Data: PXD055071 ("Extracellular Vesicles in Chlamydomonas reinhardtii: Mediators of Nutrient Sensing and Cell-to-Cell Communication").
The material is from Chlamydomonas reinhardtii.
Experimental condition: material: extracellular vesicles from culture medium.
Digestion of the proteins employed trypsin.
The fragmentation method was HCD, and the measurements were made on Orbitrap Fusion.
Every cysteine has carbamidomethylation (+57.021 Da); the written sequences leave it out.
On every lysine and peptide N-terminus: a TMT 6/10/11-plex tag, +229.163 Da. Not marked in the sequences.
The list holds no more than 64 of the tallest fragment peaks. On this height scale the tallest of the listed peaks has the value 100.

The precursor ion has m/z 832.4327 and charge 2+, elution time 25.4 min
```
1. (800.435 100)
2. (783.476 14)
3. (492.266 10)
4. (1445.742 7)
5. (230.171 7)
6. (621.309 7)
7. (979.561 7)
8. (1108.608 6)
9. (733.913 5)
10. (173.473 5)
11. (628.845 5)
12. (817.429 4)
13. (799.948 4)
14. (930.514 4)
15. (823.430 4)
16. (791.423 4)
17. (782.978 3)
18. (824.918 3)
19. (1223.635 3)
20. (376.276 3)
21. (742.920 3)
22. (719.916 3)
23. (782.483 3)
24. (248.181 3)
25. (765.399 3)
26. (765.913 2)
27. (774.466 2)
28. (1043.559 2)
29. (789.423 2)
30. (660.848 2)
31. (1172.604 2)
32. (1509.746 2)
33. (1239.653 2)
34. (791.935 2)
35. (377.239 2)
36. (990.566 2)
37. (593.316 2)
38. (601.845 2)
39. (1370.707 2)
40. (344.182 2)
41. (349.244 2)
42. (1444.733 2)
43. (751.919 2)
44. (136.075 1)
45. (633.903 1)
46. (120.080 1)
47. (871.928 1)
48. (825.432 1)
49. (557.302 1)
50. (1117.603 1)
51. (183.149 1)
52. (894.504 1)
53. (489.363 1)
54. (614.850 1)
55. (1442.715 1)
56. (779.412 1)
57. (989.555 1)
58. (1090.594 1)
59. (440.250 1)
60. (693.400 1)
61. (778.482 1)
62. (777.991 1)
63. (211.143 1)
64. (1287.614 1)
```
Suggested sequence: FDEPVLSM(ox)RPLD
P(correct): 0.99
Monoisotopic mass: 1662.8490 Da
Precursor mass error: +1.1 ppm
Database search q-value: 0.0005
Source protein: Photosystem II CP43 reaction center protein (psbC, P10898)
Protein positions: 450-461
Species: Chlamydomonas reinhardtii
Residues whose order the peaks leave open: P4-V5, S7-R9, P10-L11
Fragment matches: 120.080 is imm F; 230.171 is whole tag; 344.182 is y3; 349.244 is a1; 377.239 is b1; 492.266 is b2; 593.316 is a3; 621.309 is b3; 660.848 is b9^2+; 765.913 is b11^2+; 800.435 is parent-CH4SO^2+; 817.429 is b5; 823.430 is parent-H2O^2+; 930.514 is b6; 979.561 is y9-CH4SO; 1043.559 is y9; 1172.604 is y10; 1223.635 is y11-CH4SO; 1287.614 is y11